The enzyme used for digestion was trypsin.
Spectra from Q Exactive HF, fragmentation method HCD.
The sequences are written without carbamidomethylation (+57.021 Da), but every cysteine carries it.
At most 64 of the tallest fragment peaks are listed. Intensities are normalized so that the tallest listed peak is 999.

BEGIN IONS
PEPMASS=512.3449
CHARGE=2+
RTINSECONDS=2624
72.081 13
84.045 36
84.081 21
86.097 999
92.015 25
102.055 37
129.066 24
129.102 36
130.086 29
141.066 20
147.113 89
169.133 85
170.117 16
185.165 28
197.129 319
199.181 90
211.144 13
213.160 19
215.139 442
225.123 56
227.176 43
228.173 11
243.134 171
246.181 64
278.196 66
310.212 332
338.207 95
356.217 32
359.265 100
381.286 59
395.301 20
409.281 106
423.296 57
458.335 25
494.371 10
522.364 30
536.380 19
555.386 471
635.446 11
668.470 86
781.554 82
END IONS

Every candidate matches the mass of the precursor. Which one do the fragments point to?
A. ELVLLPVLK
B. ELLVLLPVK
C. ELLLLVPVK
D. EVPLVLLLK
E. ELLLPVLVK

E = ELLLPVLVK.

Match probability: 99%
Peak assignments: 72.081 = imm V | 84.045 = imm E-H2O | 84.081 = imm K-NH3 | 86.097 = imm L/I | 102.055 = a1 | 129.102 = y1-H2O | 130.086 = y1-NH3 | 147.113 = y1 | 169.133 = int(PV-CO) | 185.165 = int(VL-CO) | 197.129 = int(PV) | 199.181 = int(LL-CO) | 211.144 = int(LP) | 213.160 = int(VL) | 215.139 = a2 | 225.123 = b2-H2O | 227.176 = int(LL) | 243.134 = b2 | 246.181 = y2 | 278.196 = y5^2+ | 310.212 = int(LPV) | 338.207 = b3-H2O | 356.217 = b3 | 359.265 = y3 | 409.281 = int(PVLV) | 423.296 = int(LLPV) | 458.335 = y4 | 555.386 = y5 | 668.470 = y6 | 781.554 = y7